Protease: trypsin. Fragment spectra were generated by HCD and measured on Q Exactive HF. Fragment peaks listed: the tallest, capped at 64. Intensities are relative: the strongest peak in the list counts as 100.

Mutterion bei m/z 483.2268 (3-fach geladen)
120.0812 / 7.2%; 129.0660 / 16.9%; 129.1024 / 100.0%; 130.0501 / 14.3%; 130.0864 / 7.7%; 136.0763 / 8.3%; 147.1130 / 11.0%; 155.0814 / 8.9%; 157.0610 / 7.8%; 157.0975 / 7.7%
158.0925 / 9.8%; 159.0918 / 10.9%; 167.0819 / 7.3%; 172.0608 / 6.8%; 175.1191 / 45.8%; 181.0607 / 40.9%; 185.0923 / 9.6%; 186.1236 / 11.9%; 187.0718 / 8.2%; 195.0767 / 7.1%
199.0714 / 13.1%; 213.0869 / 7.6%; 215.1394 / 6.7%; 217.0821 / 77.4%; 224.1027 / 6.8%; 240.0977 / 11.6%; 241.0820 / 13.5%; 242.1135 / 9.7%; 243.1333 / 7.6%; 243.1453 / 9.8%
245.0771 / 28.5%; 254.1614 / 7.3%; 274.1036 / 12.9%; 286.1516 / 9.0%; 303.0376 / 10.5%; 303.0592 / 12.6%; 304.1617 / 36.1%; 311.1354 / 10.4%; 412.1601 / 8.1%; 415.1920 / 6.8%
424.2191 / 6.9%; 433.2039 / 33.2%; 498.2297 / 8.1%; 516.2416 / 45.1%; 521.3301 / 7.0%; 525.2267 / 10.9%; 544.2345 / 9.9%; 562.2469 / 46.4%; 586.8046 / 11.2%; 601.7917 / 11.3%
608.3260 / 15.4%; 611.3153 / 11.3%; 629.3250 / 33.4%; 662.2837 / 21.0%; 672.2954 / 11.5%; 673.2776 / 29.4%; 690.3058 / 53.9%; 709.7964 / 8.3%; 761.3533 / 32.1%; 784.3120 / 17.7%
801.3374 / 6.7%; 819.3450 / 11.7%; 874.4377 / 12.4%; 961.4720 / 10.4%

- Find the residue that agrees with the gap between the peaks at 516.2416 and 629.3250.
  They sit 113.0834 apart, and that matches leucine or isoleucine (L/I) (residue mass 113.0841).

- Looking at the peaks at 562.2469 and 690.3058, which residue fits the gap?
  Spacing 128.0589 -> glutamine (Q), residue mass 128.0586.

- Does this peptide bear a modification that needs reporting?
  No modification to report.

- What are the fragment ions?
  y1 = 175.1191 | y2 = 304.1617 | y3 = 433.2039 | y4 = 562.2469 | y5 = 690.3058 | y6 = 819.3450 | b3 = 243.1453 | b6 = 516.2416 | b7 = 629.3250 | y1-NH3 = 158.0925 | y2-H2O = 286.1516 | y3-H2O = 415.1920 | y4-H2O = 544.2345 | y5-H2O = 672.2954 | y5-NH3 = 673.2776 | y6-H2O = 801.3374 | b6-H2O = 498.2297 | b7-H2O = 611.3153 | int SGE = 274.1036

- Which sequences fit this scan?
  1) GGKSGELEQEEER [99%]

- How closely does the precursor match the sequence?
  We calculate m/z 483.2268, so the error is -0.1 ppm.

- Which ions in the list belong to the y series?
  y1, y2, y3, y4, y5 and y6.